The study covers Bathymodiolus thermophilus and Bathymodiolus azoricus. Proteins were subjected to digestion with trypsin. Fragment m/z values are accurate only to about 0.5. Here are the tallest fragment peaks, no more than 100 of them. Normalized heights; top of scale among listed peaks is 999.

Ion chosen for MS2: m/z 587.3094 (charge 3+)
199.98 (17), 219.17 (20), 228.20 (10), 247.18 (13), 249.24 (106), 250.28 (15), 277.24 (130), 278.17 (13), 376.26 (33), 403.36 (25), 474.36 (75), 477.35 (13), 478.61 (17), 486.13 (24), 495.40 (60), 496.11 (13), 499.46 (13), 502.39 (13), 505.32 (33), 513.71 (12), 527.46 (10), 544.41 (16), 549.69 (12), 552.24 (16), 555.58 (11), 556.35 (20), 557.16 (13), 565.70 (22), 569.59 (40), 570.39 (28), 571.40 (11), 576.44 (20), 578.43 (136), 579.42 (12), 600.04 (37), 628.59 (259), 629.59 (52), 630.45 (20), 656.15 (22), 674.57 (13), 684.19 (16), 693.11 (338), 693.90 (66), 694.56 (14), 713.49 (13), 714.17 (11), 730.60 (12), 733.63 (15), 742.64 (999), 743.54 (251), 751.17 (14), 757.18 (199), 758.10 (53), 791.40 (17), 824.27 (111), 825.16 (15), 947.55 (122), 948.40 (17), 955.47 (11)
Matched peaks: 743.54 = y_6; 600.04 = y_10^2; 628.59 = y_11^2; 693.11 = y_12^2; 742.64 = y_13^2; 495.40 = y_13^3; 824.27 = y_14^2; 277.24 = b_2; 376.26 = b_3; 505.32 = b_4; 249.24 = a_2
Suggested sequence: IYVEGSRPDIQVPMR
How sure: very strong
Competing matches: nothing close
Modified residues: none
Precursor mass error: -1.3 ppm
Explained intensity: 63%
Bonds covered: 6 of 14
Residues the ladder does not order: S6-D9, I10-R15